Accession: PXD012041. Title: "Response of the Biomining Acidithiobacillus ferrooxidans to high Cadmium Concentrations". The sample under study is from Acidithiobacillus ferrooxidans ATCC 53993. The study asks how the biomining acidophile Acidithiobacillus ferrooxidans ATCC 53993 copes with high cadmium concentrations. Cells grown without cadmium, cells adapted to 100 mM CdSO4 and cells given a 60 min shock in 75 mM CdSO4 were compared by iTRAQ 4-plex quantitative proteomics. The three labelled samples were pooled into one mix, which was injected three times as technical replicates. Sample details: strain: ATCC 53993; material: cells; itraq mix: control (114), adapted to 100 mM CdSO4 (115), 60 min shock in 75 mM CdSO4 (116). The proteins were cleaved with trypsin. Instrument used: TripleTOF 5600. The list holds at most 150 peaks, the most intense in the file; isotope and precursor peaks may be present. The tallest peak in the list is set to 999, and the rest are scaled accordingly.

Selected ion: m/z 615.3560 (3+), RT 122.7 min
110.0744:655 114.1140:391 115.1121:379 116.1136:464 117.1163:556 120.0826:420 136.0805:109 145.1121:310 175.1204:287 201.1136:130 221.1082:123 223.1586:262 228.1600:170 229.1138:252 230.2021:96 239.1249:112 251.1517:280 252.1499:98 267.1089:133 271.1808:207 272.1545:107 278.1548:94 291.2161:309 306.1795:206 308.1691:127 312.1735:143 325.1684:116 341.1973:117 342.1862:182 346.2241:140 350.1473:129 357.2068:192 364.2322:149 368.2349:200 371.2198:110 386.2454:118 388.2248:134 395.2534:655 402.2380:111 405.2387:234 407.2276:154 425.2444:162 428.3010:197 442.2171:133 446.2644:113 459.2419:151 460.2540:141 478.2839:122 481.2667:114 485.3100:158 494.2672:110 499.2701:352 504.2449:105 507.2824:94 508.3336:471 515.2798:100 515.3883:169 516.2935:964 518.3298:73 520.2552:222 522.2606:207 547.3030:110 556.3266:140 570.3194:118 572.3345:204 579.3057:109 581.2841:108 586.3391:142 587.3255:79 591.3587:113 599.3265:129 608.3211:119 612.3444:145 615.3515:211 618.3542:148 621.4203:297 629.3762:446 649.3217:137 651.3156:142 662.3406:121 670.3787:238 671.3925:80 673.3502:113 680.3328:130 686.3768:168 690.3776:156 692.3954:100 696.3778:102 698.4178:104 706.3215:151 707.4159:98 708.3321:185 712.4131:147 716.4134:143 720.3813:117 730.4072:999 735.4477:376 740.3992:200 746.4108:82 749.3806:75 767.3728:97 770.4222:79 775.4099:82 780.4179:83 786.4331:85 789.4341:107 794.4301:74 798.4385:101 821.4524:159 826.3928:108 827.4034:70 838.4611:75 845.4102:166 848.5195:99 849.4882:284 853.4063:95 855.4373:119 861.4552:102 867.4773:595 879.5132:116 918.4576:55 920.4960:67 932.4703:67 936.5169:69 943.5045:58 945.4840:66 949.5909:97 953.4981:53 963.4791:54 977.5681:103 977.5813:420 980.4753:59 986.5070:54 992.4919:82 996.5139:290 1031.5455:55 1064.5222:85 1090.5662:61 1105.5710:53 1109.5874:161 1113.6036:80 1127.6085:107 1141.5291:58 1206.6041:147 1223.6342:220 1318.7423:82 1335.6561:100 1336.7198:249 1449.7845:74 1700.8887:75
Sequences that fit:
- [+144.1021]-IHIINLEHTLPMLR (confidence 99%)
Chemical formula: C81[13C]3H142N23[15N]O20S
Error: -8.8 ppm
Intensity explained: 37%
Bonds covered: 9 of 13
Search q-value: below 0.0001
From protein: Small ribosomal subunit protein uS2 (rpsB, A0A2W1KH19)
Protein's organism: Acidithiobacillus ferrooxidans
Peak assignments:
y4+: 516.29
b2+: 395.25
y7+: 867.48
reporter: 117.12
b3+: 508.33
reporter: 116.11
y5+: 629.38
b7+: 977.58
reporter: 114.11
reporter: 115.11
b5+: 735.45
y4-NH3+: 499.27
b4+: 621.42
y8+: 996.51
y1+: 175.12
y7-H2O+: 849.49
y11+: 1336.72
y10+: 1223.63
y2-NH3+: 271.18
b5++: 368.23
y6-NH3++: 357.21
y7-H2O++: 425.24
y9+: 1109.59
internal HII: 364.23
y6-H2O+: 712.41
y10-NH3+: 1206.60
y5-NH3+: 612.34
y12-H2O++: 716.41
a7+: 949.59
y11-H2O+: 1318.74
b12-NH3++: 770.42